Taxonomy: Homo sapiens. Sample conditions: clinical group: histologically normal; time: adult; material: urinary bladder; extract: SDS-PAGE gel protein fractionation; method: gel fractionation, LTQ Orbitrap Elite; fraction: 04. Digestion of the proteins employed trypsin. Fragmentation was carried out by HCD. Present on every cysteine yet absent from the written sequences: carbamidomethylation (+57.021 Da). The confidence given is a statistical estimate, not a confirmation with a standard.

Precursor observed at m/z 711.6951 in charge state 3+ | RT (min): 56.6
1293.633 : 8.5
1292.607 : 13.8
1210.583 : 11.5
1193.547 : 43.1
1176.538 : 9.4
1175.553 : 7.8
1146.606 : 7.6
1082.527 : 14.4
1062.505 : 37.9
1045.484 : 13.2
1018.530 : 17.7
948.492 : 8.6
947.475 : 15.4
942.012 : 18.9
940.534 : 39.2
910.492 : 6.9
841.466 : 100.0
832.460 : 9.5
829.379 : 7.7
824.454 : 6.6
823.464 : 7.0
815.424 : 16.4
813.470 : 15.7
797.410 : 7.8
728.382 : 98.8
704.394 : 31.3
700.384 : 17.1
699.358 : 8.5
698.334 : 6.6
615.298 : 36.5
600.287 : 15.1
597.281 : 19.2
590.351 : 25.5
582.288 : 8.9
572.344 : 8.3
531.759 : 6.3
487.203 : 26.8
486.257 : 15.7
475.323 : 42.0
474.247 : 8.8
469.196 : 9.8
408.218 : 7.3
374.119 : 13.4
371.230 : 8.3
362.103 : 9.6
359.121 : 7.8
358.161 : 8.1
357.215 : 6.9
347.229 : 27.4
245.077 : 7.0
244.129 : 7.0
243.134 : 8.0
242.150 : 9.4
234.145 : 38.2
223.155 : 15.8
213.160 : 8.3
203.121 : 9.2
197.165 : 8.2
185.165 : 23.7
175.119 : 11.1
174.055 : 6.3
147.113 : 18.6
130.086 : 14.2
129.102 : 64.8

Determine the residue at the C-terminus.
Lysine (K)

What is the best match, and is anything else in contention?
  KLEDEILVMDDQNN[Deamidated]KLSK, probability 0.95

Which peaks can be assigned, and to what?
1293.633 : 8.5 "?"
1292.607 : 13.8 "y11"
1210.583 : 11.5 "?"
1193.547 : 43.1 "y10"
1176.538 : 9.4 "?"
1175.553 : 7.8 "?"
1146.606 : 7.6 "?"
1082.527 : 14.4 "?"
1062.505 : 37.9 "y9"
1045.484 : 13.2 "y9-NH3"
1018.530 : 17.7 "?"
948.492 : 8.6 "?"
947.475 : 15.4 "y8"
942.012 : 18.9 "?"
940.534 : 39.2 "b8"
910.492 : 6.9 "?"
841.466 : 100.0 "b7"
832.460 : 9.5 "y7"
829.379 : 7.7 "?"
824.454 : 6.6 "?"
823.464 : 7.0 "?"
815.424 : 16.4 "y7-NH3"
813.470 : 15.7 "a7"
797.410 : 7.8 "?"
728.382 : 98.8 "b6"
704.394 : 31.3 "y6"
700.384 : 17.1 "a6"
699.358 : 8.5 "?"
698.334 : 6.6 "?"
615.298 : 36.5 "b5"
600.287 : 15.1 "?"
597.281 : 19.2 "y10²⁺"
590.351 : 25.5 "y5"
582.288 : 8.9 "?"
572.344 : 8.3 "y5-H2O"
531.759 : 6.3 "y9²⁺"
487.203 : 26.8 "internal LEDE"
486.257 : 15.7 "b4"
475.323 : 42.0 "y4"
474.247 : 8.8 "y8²⁺"
469.196 : 9.8 "?"
408.218 : 7.3 "y7-NH3²⁺"
374.119 : 13.4 "internal EDE"
371.230 : 8.3 "b3"
362.103 : 9.6 "internal MDD"
359.121 : 7.8 "internal DDQ"
358.161 : 8.1 "internal LED"
357.215 : 6.9 "internal N[Deamidated]KL"
347.229 : 27.4 "y3"
245.077 : 7.0 "internal ED"
244.129 : 7.0 "internal N[Deamidated]K"
243.134 : 8.0 "internal LE"
242.150 : 9.4 "?"
234.145 : 38.2 "y2"
223.155 : 15.8 "?"
213.160 : 8.3 "internal LV"
203.121 : 9.2 "?"
197.165 : 8.2 "?"
185.165 : 23.7 "internal LV-CO"
175.119 : 11.1 "?"
174.055 : 6.3 "?"
147.113 : 18.6 "y1"
130.086 : 14.2 "y1-NH3"
129.102 : 64.8 "y1-H2O"

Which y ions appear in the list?
y1, y2, y3, y4, y5, y6, y7, y8, y9, y10 and y11.

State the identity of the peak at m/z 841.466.
The m/z 841.466 peak is b7, meaning the first 7 residues (KLEDEIL), charge 1+.